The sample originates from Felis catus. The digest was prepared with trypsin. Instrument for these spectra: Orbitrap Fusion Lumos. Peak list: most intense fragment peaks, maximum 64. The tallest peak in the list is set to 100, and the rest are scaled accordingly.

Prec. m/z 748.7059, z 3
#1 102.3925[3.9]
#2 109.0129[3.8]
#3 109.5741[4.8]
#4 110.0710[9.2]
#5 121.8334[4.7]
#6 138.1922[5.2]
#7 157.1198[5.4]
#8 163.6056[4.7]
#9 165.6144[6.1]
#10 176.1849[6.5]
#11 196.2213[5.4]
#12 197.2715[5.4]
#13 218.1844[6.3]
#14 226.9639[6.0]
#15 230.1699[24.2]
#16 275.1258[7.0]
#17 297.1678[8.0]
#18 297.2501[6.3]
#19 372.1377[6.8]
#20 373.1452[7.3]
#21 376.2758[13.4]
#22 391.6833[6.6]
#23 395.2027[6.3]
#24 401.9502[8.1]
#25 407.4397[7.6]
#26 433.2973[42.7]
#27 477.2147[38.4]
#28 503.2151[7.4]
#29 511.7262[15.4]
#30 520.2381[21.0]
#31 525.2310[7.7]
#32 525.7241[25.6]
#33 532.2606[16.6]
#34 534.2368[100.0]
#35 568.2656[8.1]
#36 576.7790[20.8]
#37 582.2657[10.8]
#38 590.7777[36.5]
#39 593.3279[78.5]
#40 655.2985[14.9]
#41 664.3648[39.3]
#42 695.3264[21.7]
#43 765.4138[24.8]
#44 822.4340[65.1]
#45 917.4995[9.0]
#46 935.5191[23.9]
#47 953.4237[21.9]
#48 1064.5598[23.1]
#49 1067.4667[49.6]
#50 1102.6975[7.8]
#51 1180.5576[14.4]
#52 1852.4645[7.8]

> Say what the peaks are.
y1 (376.2758) | y2 (433.2973) | y3 (593.3279) | y3^2+ (297.1678) | y4 (664.3648) | y5 (765.4138) | y6 (822.4340) | y7 (935.5191) | y8 (1064.5598) | b4 (395.2027) | b5 (532.2606) | b6 (695.3264) | b7^2+ (391.6833) | b9 (953.4237) | b9^2+ (477.2147) | b10 (1067.4667) | b10^2+ (534.2368) | b11 (1180.5576) | b11^2+ (590.7777) | b12^2+ (655.2985) | y7-H2O (917.4995) | b10-H2O^2+ (525.2310) | b10-NH3^2+ (525.7241) | b11-NH3^2+ (582.2657) | internal HH (275.1258) | internal SGNN (373.1452) | Imm-H (110.0710) | whole tag (230.1699)

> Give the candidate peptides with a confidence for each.
TGVHHYSGNNIELGTAC[Carbamidomethyl]GK[TMT6plex] (secure, 99%)

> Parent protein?
Large ribosomal subunit protein eL30 (RPL30, A0ABI7ZKL1), residues 69 to 87.